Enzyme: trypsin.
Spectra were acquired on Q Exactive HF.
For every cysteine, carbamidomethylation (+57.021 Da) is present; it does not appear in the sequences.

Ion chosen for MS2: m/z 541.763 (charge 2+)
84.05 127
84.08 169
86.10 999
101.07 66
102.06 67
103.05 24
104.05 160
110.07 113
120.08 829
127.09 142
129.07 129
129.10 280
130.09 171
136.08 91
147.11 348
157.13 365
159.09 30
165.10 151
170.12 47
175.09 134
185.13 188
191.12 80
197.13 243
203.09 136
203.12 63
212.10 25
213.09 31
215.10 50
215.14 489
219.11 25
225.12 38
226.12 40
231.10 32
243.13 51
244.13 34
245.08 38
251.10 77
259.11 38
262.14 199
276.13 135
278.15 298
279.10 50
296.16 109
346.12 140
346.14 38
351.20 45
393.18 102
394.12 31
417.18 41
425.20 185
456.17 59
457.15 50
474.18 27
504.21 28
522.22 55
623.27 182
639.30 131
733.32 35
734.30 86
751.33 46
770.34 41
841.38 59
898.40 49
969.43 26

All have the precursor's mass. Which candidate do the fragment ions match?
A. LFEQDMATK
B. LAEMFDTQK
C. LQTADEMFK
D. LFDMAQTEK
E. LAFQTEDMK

E. Matches among the b and y ions: 2 for A, 4 for B, 3 for C, 2 for D and 9 for E.

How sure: 99%
Assignments: Imm-E-H2O 84.05 | Imm-K-NH3 84.08 | Imm-L/I 86.10 | Imm-Q 101.07 | Imm-E 102.06 | Imm-M 104.05 | Imm-F 120.08 | y1-H2O 129.10 | y1-NH3 130.09 | y1 147.11 | a2 157.13 | b2 185.13 | AF-CO internal 191.12 | TE-H2O internal 213.09 | AF internal 219.11 | TE internal 231.10 | ED internal 245.08 | FQ internal 276.13 | y2 278.15 | TED internal 346.12 | y3 393.18 | QTED internal 474.18 | y4-H2O 504.21 | y4 522.22 | y5 623.27 | y6-H2O 733.32 | y6-NH3 734.30 | y6 751.33 | y7 898.40 | y8 969.43